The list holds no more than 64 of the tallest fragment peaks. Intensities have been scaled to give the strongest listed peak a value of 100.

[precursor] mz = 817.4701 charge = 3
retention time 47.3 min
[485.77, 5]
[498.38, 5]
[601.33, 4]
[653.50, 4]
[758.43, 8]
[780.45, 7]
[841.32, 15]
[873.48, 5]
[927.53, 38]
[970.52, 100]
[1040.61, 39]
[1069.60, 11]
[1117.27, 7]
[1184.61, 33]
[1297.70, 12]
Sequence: LNVKPDIFILLDVPDEILIDR
How sure: high
Could also be: none
Chemical formula: C114H188N26O33
Share of listed intensity explained: 88%
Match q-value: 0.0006
Measured neutral mass: 2449.388 Da
Assignments:
[485.77, 5] [y8++]
[498.38, 5] [?]
[601.33, 4] [?]
[653.50, 4] [?]
[758.43, 8] [y6]
[780.45, 7] [b7]
[841.32, 15] [?]
[873.48, 5] [y7]
[927.53, 38] [b8]
[970.52, 100] [y8]
[1040.61, 39] [b9]
[1069.60, 11] [y9]
[1117.27, 7] [?]
[1184.61, 33] [y10]
[1297.70, 12] [y11]

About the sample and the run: Sample source (organism): Arabidopsis thaliana. Sample details: strain: Col-0; time: 2.5 weeks growth; medium: soil, 16 hour photoperiod. Protease for the digest: trypsin. MS/MS acquired on Q Exactive.